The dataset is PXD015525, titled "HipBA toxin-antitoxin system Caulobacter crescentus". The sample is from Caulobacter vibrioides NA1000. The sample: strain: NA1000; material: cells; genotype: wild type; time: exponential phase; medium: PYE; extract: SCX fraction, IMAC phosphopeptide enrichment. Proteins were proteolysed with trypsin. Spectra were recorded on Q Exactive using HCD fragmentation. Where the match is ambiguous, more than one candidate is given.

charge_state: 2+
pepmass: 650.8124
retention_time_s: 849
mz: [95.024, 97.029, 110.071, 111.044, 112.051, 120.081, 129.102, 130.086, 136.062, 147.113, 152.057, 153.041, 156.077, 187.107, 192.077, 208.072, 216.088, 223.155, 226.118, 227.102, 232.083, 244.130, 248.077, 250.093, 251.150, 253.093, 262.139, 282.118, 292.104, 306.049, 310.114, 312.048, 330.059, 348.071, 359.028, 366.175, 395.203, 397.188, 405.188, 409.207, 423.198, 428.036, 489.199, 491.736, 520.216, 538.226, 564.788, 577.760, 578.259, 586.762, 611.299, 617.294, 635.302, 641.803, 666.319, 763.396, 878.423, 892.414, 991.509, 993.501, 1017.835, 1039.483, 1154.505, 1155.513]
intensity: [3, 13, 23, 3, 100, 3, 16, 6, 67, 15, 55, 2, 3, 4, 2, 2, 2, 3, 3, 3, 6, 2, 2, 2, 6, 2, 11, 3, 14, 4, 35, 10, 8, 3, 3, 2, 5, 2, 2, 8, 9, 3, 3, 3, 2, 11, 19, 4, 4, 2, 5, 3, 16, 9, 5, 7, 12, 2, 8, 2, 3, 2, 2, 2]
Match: GDHLDKPEFDK
ID confidence: 99%
Competing matches: none in contention
Mods: none | Error: +0.6 ppm | Explained intensity: 45% | Backbone bonds with an ion: 8 of 10 | Protein match: DNA-directed RNA polymerase subunit beta' (rpoC, Q9AAU1) | Location: 1273-1283 | Protein's organism: Caulobacter vibrioides | Neutral mass: 1299.610 Da
Peak assignments:
m/z 147.113: y(1)
m/z 262.139: y(2)
m/z 409.207: y(3)
m/z 635.302: y(5)
m/z 763.396: y(6)
m/z 878.423: y(7)
m/z 991.509: y(8)
m/z 564.788: y(9)^2
m/z 310.114: b(3)
m/z 423.198: b(4)
m/z 538.226: b(5)
m/z 666.319: b(6)
m/z 892.414: b(8)
m/z 1039.483: b(9)
m/z 1154.505: b(10)
m/z 577.760: b(10)^2
m/z 129.102: y(1)-H2O
m/z 130.086: y(1)-NH3
m/z 244.130: y(2)-H2O
m/z 617.294: y(5)-H2O
m/z 292.104: b(3)-H2O
m/z 405.188: b(4)-H2O
m/z 520.216: b(5)-H2O
m/z 282.118: a(3)
m/z 395.203: a(4)
m/z 641.803: parent-H2O^2
m/z 366.175: int. DHL
m/z 489.199: int. PEFD
m/z 110.071: H immonium
m/z 120.081: F immonium
m/z 578.259: b(10)^2 13C
m/z 1155.513: b(10) 13C